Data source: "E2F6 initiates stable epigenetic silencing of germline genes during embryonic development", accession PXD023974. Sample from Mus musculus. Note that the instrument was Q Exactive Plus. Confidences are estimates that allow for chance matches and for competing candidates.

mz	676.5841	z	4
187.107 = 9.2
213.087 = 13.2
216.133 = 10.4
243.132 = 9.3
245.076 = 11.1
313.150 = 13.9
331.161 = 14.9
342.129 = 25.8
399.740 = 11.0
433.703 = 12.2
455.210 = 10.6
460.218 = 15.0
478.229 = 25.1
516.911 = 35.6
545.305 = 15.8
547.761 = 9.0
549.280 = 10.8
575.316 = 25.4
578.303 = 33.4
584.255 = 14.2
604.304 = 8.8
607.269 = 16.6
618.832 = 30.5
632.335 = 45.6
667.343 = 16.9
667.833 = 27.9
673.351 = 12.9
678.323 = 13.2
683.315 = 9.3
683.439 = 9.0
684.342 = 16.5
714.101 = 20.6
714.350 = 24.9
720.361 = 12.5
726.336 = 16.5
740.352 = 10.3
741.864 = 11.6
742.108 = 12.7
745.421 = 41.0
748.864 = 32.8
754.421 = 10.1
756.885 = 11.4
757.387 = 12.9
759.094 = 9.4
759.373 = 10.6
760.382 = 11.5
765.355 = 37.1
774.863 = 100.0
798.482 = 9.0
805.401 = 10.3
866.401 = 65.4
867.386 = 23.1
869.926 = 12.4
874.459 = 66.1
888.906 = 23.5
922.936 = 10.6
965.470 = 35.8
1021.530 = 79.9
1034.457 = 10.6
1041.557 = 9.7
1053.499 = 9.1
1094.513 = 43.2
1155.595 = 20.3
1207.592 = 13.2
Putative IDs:
1. LKKAIEDEGGNPDEIEVTSEC[+57.0215]NKK (99%)
Elemental formula: C112H187N31O44S | Theoretical neutral mass: 2702.3069 Da | Matched intensity: 50% | Backbone bonds with an ion: 14 of 23 | Protein's organism: Mus musculus
Peak annotations: 774.863 y13²⁺ | 866.401 y7 | 1094.513 y9 | 765.355 y6 | 965.470 y8 | 516.911 y13³⁺ | 578.303 b11²⁺ | 748.864 b14²⁺ | 342.129 int. PDE | 888.906 y16²⁺ | 1155.595 b11 | 684.342 b13²⁺ | 726.336 y12²⁺ | 584.255 int. PDEIE | 1207.592 y10 | 678.323 y5 | 213.087 int. PD | 869.926 b16²⁺ | 433.703 y7²⁺ | 245.076 int. ED | 399.740 b7²⁺ | 549.280 y4 | 455.210 int. PDEI | 740.352 b14-NH3²⁺ | 805.401 b15²⁺ | 1041.557 b10 | 243.132 int. IE | 683.315 int. PDEIEV | 547.761 y9²⁺ | 683.439 b6 | 604.304 y10²⁺